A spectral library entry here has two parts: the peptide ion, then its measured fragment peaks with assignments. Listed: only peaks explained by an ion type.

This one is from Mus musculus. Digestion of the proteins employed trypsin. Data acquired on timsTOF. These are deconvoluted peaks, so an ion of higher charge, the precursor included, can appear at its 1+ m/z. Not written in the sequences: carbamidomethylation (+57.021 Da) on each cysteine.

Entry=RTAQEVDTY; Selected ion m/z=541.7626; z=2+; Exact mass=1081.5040
Peak m/z | Relative | Ion
--- | --- | ---
84.045 | 476 | imm E-H2O
88.040 | 121 | imm D
101.072 | 375 | imm Q
102.055 | 413 | imm E
136.076 | 1000 | imm Y
182.081 | 412 | y1
283.129 | 161 | y2
586.296 | 390 | b5
685.362 | 213 | b6
800.390 | 433 | b7
901.438 | 136 | b8
Probability correct: 0.90

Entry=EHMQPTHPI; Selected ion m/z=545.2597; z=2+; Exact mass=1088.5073
Peak m/z | Relative | Ion
--- | --- | ---
84.045 | 189 | imm E-H2O
86.097 | 883 | imm L/I
101.072 | 260 | imm Q
102.055 | 97 | a1
110.072 | 768 | imm H
229.155 | 1000 | y2
239.114 | 98 | a2
249.098 | 559 | b2-H2O
267.109 | 445 | b2
336.166 | 106 | int(PTH)
380.140 | 140 | b3-H2O
398.149 | 116 | b3
508.195 | 154 | b4-H2O
526.208 | 94 | b4
564.313 | 231 | y5
Probability correct: 0.95

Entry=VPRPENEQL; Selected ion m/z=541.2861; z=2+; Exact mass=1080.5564
Peak m/z | Relative | Ion
--- | --- | ---
84.045 | 427 | imm E-H2O
86.097 | 1000 | imm L/I
87.056 | 82 | imm N
101.072 | 606 | imm Q
102.056 | 249 | imm E
132.102 | 127 | y1
169.134 | 106 | a2
197.129 | 129 | b2
242.150 | 138 | y2-H2O
243.133 | 125 | y2-NH3
693.369 | 136 | b6
723.340 | 148 | int(PRPENE)
822.413 | 412 | b7
950.463 | 87 | b8
Probability correct: 0.98